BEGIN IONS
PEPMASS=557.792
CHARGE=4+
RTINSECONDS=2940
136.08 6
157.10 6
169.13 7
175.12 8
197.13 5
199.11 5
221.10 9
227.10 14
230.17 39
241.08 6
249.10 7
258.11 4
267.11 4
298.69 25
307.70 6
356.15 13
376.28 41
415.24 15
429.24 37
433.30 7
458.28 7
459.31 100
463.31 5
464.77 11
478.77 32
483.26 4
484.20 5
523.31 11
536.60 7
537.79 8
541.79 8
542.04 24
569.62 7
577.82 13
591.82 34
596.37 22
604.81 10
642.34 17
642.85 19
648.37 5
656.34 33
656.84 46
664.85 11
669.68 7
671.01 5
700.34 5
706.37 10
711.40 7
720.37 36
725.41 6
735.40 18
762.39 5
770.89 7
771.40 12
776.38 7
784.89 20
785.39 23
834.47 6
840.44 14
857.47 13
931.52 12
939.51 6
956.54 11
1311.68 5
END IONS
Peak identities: 169.13 int. VP-CO | 197.13 int. VP | 199.11 int. PE-CO | 227.10 int. PE | 230.17 tag ion | 249.10 int. EH-H2O | 258.11 int. EQ | 267.11 int. EH | 298.69 b_3-H2O 2+ | 307.70 b_3 2+ | 356.15 int. PEE | 376.28 y_1 | 429.24 b_5 2+ | 458.28 b_2 | 459.31 y_2-CH4SO | 478.77 b_6 2+ | 484.20 int. PEEQ | 523.31 y_2 | 541.79 precursor-CH4SO 4+ | 591.82 b_8 2+ | 596.37 b_3-H2O | 656.34 b_9 2+ | 656.84 b_9 2+ isotope | 711.40 b_4-NH3 | 720.37 b_10 2+ | 725.41 y_4-CH4SO | 771.40 y_4-H2O | 776.38 b_11-NH3 2+ | 784.89 b_11 2+ | 785.39 b_11 2+ isotope | 840.44 b_5-NH3 | 857.47 b_5 | 939.51 b_6-NH3 | 956.54 b_6 | 1311.68 b_9
ID: (tmt)-IDRNEVPEEQEHM(ox)K(tmt)
Confidence: very strong, 99%
Next best: none in contention
Explained intensity: 71%
Cleavages seen: 10 of 13
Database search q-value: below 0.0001

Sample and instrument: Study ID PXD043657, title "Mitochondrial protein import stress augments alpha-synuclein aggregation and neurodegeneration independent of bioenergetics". Derived from Mus musculus. The sample: material: spinal cord, Triton X-100 insoluble fraction; extract: 0.5% Triton X-100 insoluble fraction. Digestion of the proteins employed trypsin. Run on Orbitrap Fusion Lumos.